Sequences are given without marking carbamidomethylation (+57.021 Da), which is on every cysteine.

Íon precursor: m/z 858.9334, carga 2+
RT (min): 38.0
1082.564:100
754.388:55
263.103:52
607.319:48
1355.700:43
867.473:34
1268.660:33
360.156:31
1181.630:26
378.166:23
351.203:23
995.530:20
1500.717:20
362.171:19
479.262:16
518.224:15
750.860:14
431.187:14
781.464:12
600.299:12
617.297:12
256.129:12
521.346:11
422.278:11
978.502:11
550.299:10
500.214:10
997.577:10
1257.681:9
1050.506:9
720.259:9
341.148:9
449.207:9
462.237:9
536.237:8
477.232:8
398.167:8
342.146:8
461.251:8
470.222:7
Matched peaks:
- 351.203: y3 +FGK
- 479.262: y4 +Q
- 550.299: y5 +A
- 607.319: y6 +G
- 754.388: y7 +F
- 867.473: y8 +L
- 995.530: y9 +Q
- 1082.564: y10 +S
- 1181.630: y11 +V
- 1268.660: y12 +S
- 1355.700: y13 +S
- 263.103: b2 +FD
- 362.171: b3 +V
- 449.207: b4 +S
- 536.237: b5 +S
- 461.251: y4-H2O
- 462.237: y4-NH3
- 978.502: y9-NH3
- 518.224: b5-H2O
- 617.297: b6-H2O
Proposed sequence: FDVSSVSQLFGAQFGK
Match probability: 0.99
Molecular formula: C79H117N19O24; Share of listed intensity explained: 69%; Bond coverage: 12 of 15; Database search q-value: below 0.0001; Source protein: Lipoprotein (MXAN_5331, Q1D1J2); Position in protein: 150-165; Residues the ladder does not order: F1-D2, F14-K16
Probably mixed in: ETFVPPVKVPYPFMDNDPNEGAI (3+, m/z 859.42): b3 378.166, b4 477.232, y6 600.299, b9 997.577, b11 1257.681

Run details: Sample organism: Myxococcus xanthus DK 1622. Conditions of this sample: strain: DK1622 background; material: cells. The proteins underwent trypsin digestion. Fragmentation by HCD; spectra measured on Orbitrap Exploris 480.